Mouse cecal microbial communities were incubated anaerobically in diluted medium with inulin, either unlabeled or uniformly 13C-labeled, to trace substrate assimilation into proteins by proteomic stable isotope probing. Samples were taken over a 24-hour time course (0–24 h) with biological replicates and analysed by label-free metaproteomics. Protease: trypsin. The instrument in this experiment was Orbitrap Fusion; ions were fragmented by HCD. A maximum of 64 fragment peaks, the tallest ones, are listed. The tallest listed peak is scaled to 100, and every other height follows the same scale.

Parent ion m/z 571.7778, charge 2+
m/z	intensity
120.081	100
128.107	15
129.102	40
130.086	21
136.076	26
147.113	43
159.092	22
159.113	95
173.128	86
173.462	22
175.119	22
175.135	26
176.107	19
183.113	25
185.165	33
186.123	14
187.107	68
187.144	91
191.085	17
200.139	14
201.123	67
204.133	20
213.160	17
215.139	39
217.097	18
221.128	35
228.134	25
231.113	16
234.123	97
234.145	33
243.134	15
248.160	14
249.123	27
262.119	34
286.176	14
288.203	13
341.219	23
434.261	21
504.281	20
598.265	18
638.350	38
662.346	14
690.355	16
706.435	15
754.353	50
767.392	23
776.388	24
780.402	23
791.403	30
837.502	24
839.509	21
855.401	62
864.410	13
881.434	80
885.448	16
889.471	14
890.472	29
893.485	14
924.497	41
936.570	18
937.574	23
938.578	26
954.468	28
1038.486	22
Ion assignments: imm. F at 120.081 | a(2) at 234.123 | y(8) at 881.434 | y(1) at 147.113 | y(1)-H2O at 129.102 | y(6) at 638.350 | b(2) at 262.119 | y(2) at 234.145 | y(7) at 767.392 | y(4) at 434.261 | y(1)-NH3 at 130.086 | y(8)-NH3 at 864.410
Proposed sequence: NFNEGFSISK (near certain, 99%)
Chemical formula: C51H75N13O17 | Calculated mass: 1141.5404 Da | Precursor error: +0.6 ppm | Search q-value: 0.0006 | Precursor neutral mass: 1141.541 Da